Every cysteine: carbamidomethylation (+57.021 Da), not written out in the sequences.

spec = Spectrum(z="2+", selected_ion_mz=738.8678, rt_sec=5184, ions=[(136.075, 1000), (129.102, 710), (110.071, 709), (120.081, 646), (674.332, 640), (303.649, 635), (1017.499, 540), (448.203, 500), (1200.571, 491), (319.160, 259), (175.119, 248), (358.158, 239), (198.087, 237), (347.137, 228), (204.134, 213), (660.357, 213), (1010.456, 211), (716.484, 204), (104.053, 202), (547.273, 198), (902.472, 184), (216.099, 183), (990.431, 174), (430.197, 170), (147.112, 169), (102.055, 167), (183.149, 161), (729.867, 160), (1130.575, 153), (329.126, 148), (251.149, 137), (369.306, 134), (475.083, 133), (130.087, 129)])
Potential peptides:
1) QSMIDEILVEDGK, firm, 99%
Modified residues: none
Formula: C62H105N15O24S
Calculated monoisotopic mass: 1475.7178 Da
Precursor mass error: +2.2 ppm
Bonds covered: 10 of 12
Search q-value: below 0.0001
From protein: tRNA uridine 5-carboxymethylaminomethyl modification enzyme MnmG (mnmG, Q8DRS6)
Residues: 124-136
Species: Streptococcus mutans
Residues the ladder does not order: Q1-S2, E6-I7
Assignments:
- 102.055: imm E
- 104.053: imm M
- 129.102: y1-H2O
- 130.087: y1-NH3
- 147.112: y1
- 198.087: b2-H2O
- 204.134: y2
- 216.099: b2
- 319.160: y3
- 329.126: b3-H2O
- 347.137: b3
- 358.158: IDE internal
- 430.197: y4-H2O
- 448.203: y4
- 547.273: y5
- 660.357: y6
- 729.867: prec-H2O(2+)
- 902.472: y8
- 1017.499: y9
- 1130.575: y10

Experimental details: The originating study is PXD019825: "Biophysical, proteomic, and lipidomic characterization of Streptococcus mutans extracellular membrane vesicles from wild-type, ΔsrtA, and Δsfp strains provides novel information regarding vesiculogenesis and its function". The specimen is from Streptococcus mutans serotype C. Sample details: material: cytoplasmic membrane; medium: Terleckyj defined medium; genotype: srtA deletion. The proteins had been digested by trypsin. MS instrument: Q Exactive HF.